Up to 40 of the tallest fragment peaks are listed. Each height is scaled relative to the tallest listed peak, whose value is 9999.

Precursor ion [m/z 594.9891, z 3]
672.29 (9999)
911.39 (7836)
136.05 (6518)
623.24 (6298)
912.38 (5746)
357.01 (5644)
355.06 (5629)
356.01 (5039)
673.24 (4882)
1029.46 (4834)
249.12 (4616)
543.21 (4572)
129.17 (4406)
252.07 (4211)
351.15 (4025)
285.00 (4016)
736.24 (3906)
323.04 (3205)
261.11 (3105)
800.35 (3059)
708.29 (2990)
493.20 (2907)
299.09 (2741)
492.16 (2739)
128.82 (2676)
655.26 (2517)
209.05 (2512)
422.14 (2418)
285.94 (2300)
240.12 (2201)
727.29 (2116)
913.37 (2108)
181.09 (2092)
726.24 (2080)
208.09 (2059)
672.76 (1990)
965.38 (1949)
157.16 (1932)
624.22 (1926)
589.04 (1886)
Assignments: y2 (261.11) | y6 (672.29) | y7 (800.35) | y9 (1029.46) | y12++ (672.76) | y13++ (708.29) | y1-H2O (129.17) | y6-NH3 (655.26) | b2-H2O (208.09) | b2-NH3 (209.05) | b5-NH3 (422.14) | b6-NH3 (493.20) | b7-H2O (623.24) | b10-H2O (965.38) | b10++ or b6-H2O (492.16) | precursor-H2O+++ (589.04)
Candidate sequences:
- QPAAAAMLTQKPSNINK, probability 90%
PTMs: none
Formula: C76H131N23O24S
Theoretical neutral mass: 1781.9458 Da
Precursor error: -0.2 ppm
Explained intensity: 38%
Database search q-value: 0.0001
Neutral mass: 1781.945 Da
Order not fixed by the main ion series: Q1-A4, A6-L8, T9-Q10, P12-I15, N16-K17

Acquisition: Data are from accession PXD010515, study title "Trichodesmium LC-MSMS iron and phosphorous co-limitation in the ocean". Source organism: Trichodesmium erythraeum IMS101. Sample details: strain: IMS101. The protease used was trypsin. Mass spectrometer used: Orbitrap Fusion. MS2 resolution: low (0.5 m/z tolerance).